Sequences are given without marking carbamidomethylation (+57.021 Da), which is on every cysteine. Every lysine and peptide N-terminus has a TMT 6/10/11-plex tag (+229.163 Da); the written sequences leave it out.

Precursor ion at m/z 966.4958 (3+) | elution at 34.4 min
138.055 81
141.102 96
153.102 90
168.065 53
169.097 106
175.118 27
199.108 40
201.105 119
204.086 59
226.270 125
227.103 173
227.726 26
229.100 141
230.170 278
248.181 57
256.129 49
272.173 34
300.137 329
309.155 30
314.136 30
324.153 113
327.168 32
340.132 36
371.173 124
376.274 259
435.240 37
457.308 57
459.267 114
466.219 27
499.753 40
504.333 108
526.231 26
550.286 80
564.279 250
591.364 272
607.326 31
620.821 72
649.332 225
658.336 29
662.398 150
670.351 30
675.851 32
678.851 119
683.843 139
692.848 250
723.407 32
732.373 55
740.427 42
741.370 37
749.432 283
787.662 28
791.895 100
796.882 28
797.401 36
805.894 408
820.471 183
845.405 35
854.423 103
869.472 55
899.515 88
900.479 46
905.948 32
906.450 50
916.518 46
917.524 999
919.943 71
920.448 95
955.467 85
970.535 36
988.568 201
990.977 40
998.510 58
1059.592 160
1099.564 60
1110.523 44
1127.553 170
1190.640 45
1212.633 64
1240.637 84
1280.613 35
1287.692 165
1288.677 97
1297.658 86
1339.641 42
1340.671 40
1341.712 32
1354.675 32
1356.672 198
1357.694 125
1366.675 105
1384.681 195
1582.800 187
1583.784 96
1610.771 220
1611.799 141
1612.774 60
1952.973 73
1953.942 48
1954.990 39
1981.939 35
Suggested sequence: ARGPEEEEIGSPEPMAAPASASQK, probability 99%
Modified residues: only the fixed ones | Elemental formula: C117[13C]8H203N31[15N]2O43S | Error: +0.5 ppm | Intensity explained: 77% | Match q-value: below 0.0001 | Source protein: Kinesin-like protein KIF22 (KIF22, Q14807) | Measured neutral mass: 2896.466 Da
Annotated peaks: y1 = 376.274; y2 = 504.333; y3 = 591.364; y4 = 662.398; y5 = 749.432; y6 = 820.471; y7 = 917.524; y7 2+ = 459.267; y8 = 988.568; y9 = 1059.592; y10 = 1190.640; y11 = 1287.692; b2 = 457.308; b5 = 740.427; b6 = 869.472; b6 2+ = 435.240; b7 = 998.510; b7 2+ = 499.753; b8 = 1127.553; b8 2+ = 564.279; b9 = 1240.637; b9 2+ = 620.821; b10 = 1297.658; b10 2+ = 649.332; b11 = 1384.681; b11 2+ = 692.848; b12 2+ = 741.370; b13 = 1610.771; b13 2+ = 805.894; b14 2+ = 854.423; b15 2+ = 919.943; b16 2+ = 955.467; b17 2+ = 990.977; y7-H2O = 899.515; y14-H2O = 1582.800; y14-NH3 = 1583.784; b8-NH3 = 1110.523; b11-H2O = 1366.675; b11-H2O 2+ = 683.843; b12-H2O 2+ = 732.373; b13-H2O 2+ = 796.882; a8 = 1099.564; a9 = 1212.633; int. AP-CO = 141.102; int. AP = 169.097; int. PE-CO = 199.108; int. PM-CO = 201.105; int. PE = 227.103; int. PM = 229.100; int. PAS = 256.129; int. PMA = 300.137; int. SPE = 314.136; int. PEP = 324.153; int. APAS = 327.168; int. PMAA = 371.173; int. PEPMA = 526.231; tag ion = 230.170; b15 2+ iso1 = 920.448

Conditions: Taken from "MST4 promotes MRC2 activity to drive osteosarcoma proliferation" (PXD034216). The material is from Homo sapiens. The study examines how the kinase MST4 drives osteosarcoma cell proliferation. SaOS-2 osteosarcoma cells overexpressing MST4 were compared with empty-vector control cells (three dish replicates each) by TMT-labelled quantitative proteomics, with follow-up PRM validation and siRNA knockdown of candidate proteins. Recorded for this sample: strain: SaOS-2; material: osteosarcoma cells; tmt mix: MST4 overexpression and empty vector control, three replicates each. The proteins were cleaved with trypsin. Run on Orbitrap Fusion, fragmented with HCD.